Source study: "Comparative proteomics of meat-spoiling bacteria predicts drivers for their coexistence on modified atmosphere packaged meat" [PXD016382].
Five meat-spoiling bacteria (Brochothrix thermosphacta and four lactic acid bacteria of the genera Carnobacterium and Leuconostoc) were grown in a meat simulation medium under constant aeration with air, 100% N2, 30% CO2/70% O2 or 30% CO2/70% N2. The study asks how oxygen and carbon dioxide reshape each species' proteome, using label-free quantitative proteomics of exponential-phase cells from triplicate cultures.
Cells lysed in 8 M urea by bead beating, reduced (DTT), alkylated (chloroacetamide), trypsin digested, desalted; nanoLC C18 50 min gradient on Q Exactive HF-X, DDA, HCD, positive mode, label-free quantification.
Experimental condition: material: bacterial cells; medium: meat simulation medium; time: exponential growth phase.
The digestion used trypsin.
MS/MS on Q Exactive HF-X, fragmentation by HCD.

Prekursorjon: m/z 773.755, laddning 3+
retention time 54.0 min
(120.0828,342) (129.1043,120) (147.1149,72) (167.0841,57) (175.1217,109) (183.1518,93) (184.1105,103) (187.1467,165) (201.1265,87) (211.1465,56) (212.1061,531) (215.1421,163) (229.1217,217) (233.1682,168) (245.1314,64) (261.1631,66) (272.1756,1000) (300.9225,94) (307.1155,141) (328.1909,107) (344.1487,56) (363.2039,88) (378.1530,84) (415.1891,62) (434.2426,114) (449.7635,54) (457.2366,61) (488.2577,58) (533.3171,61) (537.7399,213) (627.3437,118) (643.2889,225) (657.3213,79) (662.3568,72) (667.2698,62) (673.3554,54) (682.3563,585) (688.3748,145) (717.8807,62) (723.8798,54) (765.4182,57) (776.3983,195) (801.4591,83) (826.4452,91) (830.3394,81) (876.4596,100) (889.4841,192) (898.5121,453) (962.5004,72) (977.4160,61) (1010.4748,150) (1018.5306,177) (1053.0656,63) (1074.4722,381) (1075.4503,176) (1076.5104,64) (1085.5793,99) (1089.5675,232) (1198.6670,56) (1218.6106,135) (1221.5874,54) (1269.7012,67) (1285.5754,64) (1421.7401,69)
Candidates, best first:
- ITN[Deamidated]DTPIHLSTQVPISTLDPR 0.70
- ITNDTPIHLSTQ[Deamidated]VPISTLDPR 0.05
- something else 0.25
Measured neutral mass: 2318.243 Da
Marked peaks, assuming the first:
| m/z | ion |
|---|---|
| 175.1217 | y1 |
| 187.1467 | a2 |
| 215.1421 | b2 |
| 272.1756 | y2 |
| 449.7635 | y8++ |
| 627.3437 | internal-PISTLD |
| 688.3748 | y6 |
| 801.4591 | y7 |
| 898.5121 | y8 |
| 1053.0656 | y19++ |
| 1421.7401 | b13 |